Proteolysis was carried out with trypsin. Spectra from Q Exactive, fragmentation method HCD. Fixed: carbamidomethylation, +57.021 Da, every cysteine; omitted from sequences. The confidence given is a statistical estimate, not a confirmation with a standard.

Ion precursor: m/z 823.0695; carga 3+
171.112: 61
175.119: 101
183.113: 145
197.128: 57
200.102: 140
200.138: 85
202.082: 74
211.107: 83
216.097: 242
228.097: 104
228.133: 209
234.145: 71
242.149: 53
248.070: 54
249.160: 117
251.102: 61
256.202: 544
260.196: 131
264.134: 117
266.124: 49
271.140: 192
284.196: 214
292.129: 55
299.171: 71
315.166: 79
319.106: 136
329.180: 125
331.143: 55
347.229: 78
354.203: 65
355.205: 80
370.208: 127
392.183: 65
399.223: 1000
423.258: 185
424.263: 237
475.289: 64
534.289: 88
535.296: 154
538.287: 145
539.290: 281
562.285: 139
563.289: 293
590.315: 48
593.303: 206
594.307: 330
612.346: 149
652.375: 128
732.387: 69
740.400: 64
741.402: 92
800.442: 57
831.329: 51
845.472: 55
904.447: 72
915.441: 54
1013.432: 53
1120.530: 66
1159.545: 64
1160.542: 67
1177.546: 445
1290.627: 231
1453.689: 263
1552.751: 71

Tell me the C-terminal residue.
The residue is lysine (K).

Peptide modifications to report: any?
The answer is no.

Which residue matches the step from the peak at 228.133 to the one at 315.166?
For a gap of 87.033, the match is serine (S), with residue mass 87.032.

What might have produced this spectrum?
LNSCAVAAQVYIGSEYEHQSIK 99%

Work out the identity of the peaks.
a2 (200.138), b2-NH3 (211.107), b2 (228.133), internal-AVA (242.149), y2 (260.196), internal-AAQ (271.140), internal-AQV (299.171), b3 (315.166), internal-SCA (319.106), internal-QSI (329.180), internal-CAV (331.143), y3 (347.229), internal-VAAQ (370.208), y4 (475.289), y5 (612.346), y6 (741.402), y7 (904.447), b9 (915.441), y9 (1120.530), b11-H2O (1159.545), b11-NH3 (1160.542), b11 (1177.546), b12 (1290.627), y12 (1453.689), y13 (1552.751)